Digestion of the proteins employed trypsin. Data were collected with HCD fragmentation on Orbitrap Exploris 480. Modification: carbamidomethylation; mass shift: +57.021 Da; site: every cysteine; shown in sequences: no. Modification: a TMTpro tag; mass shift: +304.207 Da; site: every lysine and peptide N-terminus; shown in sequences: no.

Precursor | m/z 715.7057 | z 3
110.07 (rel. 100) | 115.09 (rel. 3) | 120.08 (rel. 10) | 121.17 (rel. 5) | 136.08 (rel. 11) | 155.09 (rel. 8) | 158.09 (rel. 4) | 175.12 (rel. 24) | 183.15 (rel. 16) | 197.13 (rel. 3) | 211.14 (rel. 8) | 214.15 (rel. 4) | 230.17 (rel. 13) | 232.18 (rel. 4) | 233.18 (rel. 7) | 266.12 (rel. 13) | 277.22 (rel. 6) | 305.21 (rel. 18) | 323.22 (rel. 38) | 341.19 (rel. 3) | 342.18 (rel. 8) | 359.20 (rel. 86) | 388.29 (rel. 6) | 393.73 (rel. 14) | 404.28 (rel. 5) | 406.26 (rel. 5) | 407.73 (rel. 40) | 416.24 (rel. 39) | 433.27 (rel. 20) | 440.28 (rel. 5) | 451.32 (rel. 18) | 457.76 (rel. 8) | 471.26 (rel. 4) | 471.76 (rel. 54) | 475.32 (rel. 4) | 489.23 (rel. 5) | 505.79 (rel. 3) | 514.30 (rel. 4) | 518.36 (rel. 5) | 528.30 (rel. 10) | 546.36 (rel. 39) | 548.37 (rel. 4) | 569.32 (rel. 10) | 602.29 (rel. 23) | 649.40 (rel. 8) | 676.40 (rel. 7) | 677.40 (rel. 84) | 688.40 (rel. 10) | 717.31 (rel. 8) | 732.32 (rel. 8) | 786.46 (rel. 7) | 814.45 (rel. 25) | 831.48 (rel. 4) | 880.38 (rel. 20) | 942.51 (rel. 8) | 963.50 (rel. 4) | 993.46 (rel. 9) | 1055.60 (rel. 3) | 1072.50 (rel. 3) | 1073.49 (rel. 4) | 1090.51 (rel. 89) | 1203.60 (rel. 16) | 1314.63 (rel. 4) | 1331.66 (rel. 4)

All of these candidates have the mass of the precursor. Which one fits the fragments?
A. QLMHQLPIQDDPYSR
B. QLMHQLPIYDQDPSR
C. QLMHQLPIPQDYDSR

QLMHQLPIYDQDPSR (B).

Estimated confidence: near certain
Peak identities: 175.12 = y1; 359.20 = y3; 602.29 = y5; 717.31 = y6; 880.38 = y7; 993.46 = y8; 1090.51 = y9; 1203.60 = y10; 1331.66 = y11; 433.27 = b1; 546.36 = b2; 677.40 = b3; 814.45 = b4; 407.73 = b4^2; 942.51 = b5; 471.76 = b5^2; 1055.60 = b6; 528.30 = b6^2; 158.09 = y1-NH3; 341.19 = y3-H2O; 342.18 = y3-NH3; 1072.50 = y9-H2O; 1073.49 = y9-NH3; 1314.63 = y11-NH3; 518.36 = a2; 649.40 = a3; 786.46 = a4; 183.15 = int LP-CO; 211.14 = int LP; 266.12 = int HQ; 489.23 = int PIYD; 732.32 = int PIYDQD; 110.07 = imm(H); 136.08 = imm(Y); 305.21 = whole tag